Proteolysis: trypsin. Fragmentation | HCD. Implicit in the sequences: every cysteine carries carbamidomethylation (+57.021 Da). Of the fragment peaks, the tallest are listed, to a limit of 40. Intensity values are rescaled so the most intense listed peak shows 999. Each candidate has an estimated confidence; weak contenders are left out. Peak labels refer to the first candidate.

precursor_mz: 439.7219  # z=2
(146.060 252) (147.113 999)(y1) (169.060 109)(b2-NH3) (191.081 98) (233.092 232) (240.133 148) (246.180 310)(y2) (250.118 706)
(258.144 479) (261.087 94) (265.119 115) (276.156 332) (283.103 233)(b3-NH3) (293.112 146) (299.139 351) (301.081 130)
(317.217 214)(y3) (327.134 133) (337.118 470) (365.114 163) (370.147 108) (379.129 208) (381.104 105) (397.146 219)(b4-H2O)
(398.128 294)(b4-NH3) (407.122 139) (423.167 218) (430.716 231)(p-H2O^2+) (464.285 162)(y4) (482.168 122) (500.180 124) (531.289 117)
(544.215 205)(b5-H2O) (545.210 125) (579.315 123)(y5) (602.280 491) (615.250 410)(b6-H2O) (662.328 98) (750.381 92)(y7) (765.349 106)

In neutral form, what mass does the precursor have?
(m/z − 1.00728) × 2 = 877.429 Da.

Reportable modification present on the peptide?
Negative.

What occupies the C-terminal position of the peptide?
Lysine, symbol K.

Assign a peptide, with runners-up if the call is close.
QGNDFAVK, 0.99

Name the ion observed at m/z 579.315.
m/z 579.315 is due to y5, that is, the last 5 residues (DFAVK), charge 1+.